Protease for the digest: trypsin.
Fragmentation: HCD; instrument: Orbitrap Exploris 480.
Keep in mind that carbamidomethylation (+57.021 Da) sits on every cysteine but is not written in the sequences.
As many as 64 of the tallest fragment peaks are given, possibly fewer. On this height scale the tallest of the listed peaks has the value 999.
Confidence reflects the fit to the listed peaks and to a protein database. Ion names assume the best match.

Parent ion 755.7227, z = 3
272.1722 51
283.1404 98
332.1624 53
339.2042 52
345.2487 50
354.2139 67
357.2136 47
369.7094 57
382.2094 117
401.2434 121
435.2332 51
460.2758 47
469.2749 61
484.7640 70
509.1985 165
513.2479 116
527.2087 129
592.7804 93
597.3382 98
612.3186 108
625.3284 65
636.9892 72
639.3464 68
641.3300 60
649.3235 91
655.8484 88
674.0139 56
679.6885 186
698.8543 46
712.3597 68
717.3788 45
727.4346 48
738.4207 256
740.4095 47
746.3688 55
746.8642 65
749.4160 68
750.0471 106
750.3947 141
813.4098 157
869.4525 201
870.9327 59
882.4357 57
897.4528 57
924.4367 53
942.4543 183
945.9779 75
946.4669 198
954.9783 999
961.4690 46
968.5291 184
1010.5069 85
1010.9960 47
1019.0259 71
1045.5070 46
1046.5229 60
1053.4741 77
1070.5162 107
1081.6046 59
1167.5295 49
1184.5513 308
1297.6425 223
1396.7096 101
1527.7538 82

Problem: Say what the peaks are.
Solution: y3 +VVK 345.2487, y4 +D 460.2758, y5 +H 597.3382, y6 +D 712.3597, y7 +T 813.4098, y8 +E 942.4543, y9 +Q 1070.5162, y10 +N 1184.5513, y10++ 592.7804, y11 +L 1297.6425, y11++ 649.3235, y12 +V 1396.7096, y12++ 698.8543, y13 +M 1527.7538, y15++ +NV 870.9327, y17++ +PA 954.9783, y17+++ 636.9892, y18++ +K 1019.0259, y18+++ 679.6885, y19+++ +L 717.3788, b3 +DLK 357.2136, b6 +PAN 639.3464, b7 +V 738.4207, b7++ 369.7094, b8 +M 869.4525, b8++ 435.2332, b9 +V 968.5291, b9++ 484.7640, b10 +L 1081.6046, b18++ 1010.5069, y8-H2O 924.4367, y9-NH3 1053.4741, y10-NH3 1167.5295, y16-H2O++ 897.4528, y17-H2O++ 945.9779, y17-NH3++ 946.4669, b3-H2O 339.2042, p-NH3+++ 750.0471, int. PAN 283.1404, int. PANV 382.2094, int. PANVM 513.2479, int. PANVMV 612.3186

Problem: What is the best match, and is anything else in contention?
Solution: DLKPANVMVLNQETDHDVVK [99%]